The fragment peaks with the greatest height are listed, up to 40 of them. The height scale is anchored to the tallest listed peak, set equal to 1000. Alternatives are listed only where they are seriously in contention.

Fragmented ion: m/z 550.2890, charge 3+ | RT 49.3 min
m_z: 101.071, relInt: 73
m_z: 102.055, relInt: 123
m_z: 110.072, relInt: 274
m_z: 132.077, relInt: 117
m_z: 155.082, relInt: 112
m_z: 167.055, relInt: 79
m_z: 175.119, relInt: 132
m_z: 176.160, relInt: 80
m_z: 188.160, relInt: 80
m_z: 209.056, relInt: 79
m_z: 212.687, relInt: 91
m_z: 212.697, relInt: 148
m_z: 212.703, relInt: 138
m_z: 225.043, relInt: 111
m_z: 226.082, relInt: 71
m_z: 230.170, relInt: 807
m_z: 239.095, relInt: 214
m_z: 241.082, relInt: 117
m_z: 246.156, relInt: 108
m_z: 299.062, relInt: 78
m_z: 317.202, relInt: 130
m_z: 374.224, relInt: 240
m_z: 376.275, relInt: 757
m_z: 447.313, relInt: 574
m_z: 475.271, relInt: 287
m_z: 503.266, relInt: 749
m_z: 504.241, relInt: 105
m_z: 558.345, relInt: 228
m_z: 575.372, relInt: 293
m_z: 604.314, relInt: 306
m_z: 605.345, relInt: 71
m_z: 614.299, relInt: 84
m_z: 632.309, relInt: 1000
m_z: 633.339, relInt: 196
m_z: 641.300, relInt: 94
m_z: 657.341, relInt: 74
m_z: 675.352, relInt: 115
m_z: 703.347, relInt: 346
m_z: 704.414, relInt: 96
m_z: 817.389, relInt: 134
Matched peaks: 376.275 y1 +K(+229.16) | 447.313 y2 +A | 575.372 y3 +Q | 704.414 y4 +E | 317.202 b1 +(+229.16)-S | 374.224 b2 +G | 503.266 b3 +E | 632.309 b4 +E | 703.347 b5 +A | 817.389 b6 +N | 558.345 y3-NH3 | 614.299 b4-H2O | 475.271 a3 | 604.314 a4 | 675.352 a5 | 101.071 imm Q | 102.055 imm E | 230.170 intact tag
Sequence: (+229.16)-SGEEANQEQAK(+229.16) [high]
Formula: C62[13C]8H115N17[15N]2O26
Backbone bonds with an ion: 10 of 10
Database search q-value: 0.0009
Measured neutral mass: 1647.845 Da
Residues the ladder does not order: none

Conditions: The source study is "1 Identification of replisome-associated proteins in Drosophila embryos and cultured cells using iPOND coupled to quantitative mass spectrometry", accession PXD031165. The sample under study is from Drosophila melanogaster. Experimental condition: material: whole embryos; time: 3-5 h after egg laying (post-MZT); extract: iPOND streptavidin pull-down of EdU-labelled nascent chromatin; multiplexed conditions: EdU pulse and thymidine chase replicates. Enzyme used for proteolysis: trypsin. Tandem mass spectra were obtained by HCD.